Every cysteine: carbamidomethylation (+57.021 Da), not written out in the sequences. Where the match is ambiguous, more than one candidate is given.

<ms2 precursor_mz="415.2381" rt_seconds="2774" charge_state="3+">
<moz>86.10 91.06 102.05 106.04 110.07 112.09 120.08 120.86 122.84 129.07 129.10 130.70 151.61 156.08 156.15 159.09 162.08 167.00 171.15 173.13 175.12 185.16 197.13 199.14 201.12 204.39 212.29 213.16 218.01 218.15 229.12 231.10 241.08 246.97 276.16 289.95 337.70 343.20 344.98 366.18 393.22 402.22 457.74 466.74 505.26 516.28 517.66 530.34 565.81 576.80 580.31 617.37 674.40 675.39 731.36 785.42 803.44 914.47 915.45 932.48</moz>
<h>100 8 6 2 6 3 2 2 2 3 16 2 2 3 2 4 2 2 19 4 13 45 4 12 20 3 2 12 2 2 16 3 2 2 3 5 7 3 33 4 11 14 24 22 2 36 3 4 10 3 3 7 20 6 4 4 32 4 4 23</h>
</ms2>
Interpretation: IVVEEGSKNIR (confidence 99%)
Modified residues: none
Formula: C53H94N16O18
Calculated mass: 1242.6932 Da
Error: -0.6 ppm
Share of listed intensity explained: 75%
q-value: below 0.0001
Species: Homo sapiens
Order taken from the database: K8-I10
Peak labels: 175.12 [y1 +R], 530.34 [y4 +KNI], 617.37 [y5 +S], 674.40 [y6 +G], 337.70 [y6(2+)], 803.44 [y7 +E], 402.22 [y7(2+)], 932.48 [y8 +E], 466.74 [y8(2+)], 516.28 [y9(2+) +V], 565.81 [y10(2+) +V], 213.16 [b2 +IV], 785.42 [y7-18], 393.22 [y7-18(2+)], 914.47 [y8-18], 915.45 [y8-17], 457.74 [y8-18(2+)], 185.16 [a2], 171.15 [internal-VV-28], 199.14 [internal-VV], 201.12 [internal-VE-28], 229.12 [internal-VE], 86.10 [immonium L/I], 102.05 [immonium E], 112.09 [immonium R-17]

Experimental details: The study covers Homo sapiens and Mus musculus. Enzyme used for proteolysis: trypsin. Spectra were acquired on Q Exactive.